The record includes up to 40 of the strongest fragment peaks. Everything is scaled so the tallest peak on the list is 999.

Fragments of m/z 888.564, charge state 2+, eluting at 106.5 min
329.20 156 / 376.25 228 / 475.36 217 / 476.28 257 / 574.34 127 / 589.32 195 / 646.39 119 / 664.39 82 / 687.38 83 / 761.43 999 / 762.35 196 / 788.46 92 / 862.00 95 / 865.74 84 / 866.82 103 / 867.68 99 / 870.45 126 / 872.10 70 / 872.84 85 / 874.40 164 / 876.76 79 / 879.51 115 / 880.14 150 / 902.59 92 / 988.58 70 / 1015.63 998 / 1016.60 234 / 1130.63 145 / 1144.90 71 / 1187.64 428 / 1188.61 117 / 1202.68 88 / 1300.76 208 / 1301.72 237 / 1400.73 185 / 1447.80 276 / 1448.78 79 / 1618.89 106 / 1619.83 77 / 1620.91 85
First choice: [TMT6plex]-VFIGN[Deamidated]LNTLVVK[TMT6plex]
Posterior probability: 99%
Alternative assignments: nothing close
Modifications: a TMT 6/10/11-plex tag on the N-terminus, deamidation on N5 and a TMT 6/10/11-plex tag on K12 | Calculated mass: 1775.0963 Da | Bonds covered: 11 of 11 | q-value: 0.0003
Peak annotations: 376.25 = y1, 475.36 = y2, 574.34 = y3, 687.38 = y4, 788.46 = y5, 902.59 = y6, 1015.63 = y7, 1130.63 = y8, 1187.64 = y9, 1300.76 = y10, 1447.80 = y11, 329.20 = b1, 476.28 = b2, 589.32 = b3, 646.39 = b4, 761.43 = b5, 874.40 = b6, 988.58 = b7, 1202.68 = b9, 1301.72 = b10, 1400.73 = b11, 879.51 = prec-H2O++, 762.35 = b5 iso1, 1016.60 = y7 iso1, 1188.61 = y9 iso1, 1448.78 = y11 iso1

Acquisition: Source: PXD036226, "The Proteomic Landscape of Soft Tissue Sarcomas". Species of origin: Homo sapiens. Sample conditions: material: formalin-fixed paraffin-embedded tumour tissue; clinical group: soft tissue sarcoma; mixed: 10 sarcoma patient samples plus pooled reference; fraction: high-pH fraction 05. Proteolysis was carried out with trypsin. The measurements used Orbitrap Fusion Lumos as the mass spectrometer and CID for fragmentation. The fragment scans are low resolution (about ±0.5 m/z).